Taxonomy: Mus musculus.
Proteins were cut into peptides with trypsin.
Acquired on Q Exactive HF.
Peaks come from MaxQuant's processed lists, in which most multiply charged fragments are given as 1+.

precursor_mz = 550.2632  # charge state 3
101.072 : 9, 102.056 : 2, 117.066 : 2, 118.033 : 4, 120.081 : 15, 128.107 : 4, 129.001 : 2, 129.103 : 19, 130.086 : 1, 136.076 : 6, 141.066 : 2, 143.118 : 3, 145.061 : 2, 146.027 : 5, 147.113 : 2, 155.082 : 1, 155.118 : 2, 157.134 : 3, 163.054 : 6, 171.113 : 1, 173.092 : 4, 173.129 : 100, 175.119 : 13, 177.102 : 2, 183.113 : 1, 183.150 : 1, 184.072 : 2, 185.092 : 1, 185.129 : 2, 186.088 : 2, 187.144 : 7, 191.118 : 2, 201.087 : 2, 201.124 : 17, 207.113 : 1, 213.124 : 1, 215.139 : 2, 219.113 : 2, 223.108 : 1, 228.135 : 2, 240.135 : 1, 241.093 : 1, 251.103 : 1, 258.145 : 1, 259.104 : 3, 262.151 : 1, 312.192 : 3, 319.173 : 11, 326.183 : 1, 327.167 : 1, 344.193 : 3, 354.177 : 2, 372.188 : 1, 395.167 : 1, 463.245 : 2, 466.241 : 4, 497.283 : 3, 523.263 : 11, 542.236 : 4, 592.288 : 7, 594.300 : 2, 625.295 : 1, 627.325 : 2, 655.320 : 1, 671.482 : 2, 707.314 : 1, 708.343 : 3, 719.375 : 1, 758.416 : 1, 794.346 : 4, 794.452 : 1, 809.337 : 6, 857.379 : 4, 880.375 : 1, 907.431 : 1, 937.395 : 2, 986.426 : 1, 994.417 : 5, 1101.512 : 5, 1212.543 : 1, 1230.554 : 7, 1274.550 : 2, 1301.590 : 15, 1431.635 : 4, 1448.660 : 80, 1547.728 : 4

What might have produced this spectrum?
  TVFAEH[Carbamidomethyl]ISDEC[Carbamidomethyl]KR, probability 0.85
  TVFAE[Carbamidomethyl]HISDEC[Carbamidomethyl]KR, probability 0.05
The fragments leave the site open.

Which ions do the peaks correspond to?
102.056 -> imm(E); 120.081 -> imm(F); 173.092 -> AE-CO internal; 173.129 -> a_2+; 175.119 -> y_1+; 183.113 -> b_2-H2O+; 191.118 -> FA-CO internal; 201.087 -> AE internal; 201.124 -> b_2+; 219.113 -> FA internal; 395.167 -> AEH[Carbamidomethyl] internal; 463.245 -> y_3+; 542.236 -> FAEH[Carbamidomethyl] internal; 592.288 -> y_4+; 707.314 -> y_5+; 794.346 -> y_6+; 907.431 -> y_7+; 1101.512 -> y_8+; 1212.543 -> y_9-H2O+; 1230.554 -> y_9+; 1301.590 -> y_10+; 1431.635 -> y_11-NH3+; 1448.660 -> y_11+; 1547.728 -> y_12+